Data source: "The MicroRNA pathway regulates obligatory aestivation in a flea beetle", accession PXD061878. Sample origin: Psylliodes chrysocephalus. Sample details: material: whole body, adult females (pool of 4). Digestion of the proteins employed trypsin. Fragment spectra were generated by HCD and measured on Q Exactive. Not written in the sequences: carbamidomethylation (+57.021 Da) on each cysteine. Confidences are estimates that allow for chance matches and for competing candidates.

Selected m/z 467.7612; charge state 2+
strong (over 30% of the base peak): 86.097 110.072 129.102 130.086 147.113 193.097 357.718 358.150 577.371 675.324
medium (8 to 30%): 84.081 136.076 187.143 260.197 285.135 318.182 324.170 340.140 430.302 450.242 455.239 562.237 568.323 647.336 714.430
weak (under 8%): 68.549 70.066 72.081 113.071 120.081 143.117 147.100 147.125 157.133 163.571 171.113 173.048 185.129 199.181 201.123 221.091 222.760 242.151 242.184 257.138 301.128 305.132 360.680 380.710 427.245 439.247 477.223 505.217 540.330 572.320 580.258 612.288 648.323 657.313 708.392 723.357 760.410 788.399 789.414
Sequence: GYHFGLIK, 99%
Modified residues: none; Theoretical neutral mass: 933.5072 Da; Mass error: +0.7 ppm; Explained intensity: 86%; Bonds covered: 7 of 7; Protein: Voltage-dependent anion-selective channel protein 3 (PSYICH_LOCUS10449, A0A9P0D3W2); Organism: Psylliodes chrysocephalus; Residues whose order the peaks leave open: none
Interpreted peaks:
m/z 84.081: imm(K-NH3)
m/z 86.097: imm(L/I)
m/z 110.072: imm(H)
m/z 120.081: imm(F)
m/z 129.102: y1-H2O
m/z 130.086: y1-NH3
m/z 136.076: imm(Y)
m/z 143.117: int(GL-CO)
m/z 147.113: y1
m/z 171.113: int(GL)
m/z 193.097: a2
m/z 221.091: b2
m/z 257.138: int(HF-CO)
m/z 260.197: y2
m/z 285.135: int(HF)
m/z 301.128: int(YH)
m/z 318.182: int(FGL)
m/z 340.140: b3-H2O
m/z 357.718: y6++
m/z 358.150: b3
m/z 430.302: y4
m/z 439.247: y7++
m/z 455.239: int(HFGL)
m/z 477.223: a4
m/z 505.217: b4
m/z 562.237: b5
m/z 577.371: y5
m/z 657.313: b6-H2O
m/z 675.324: b6
m/z 714.430: y6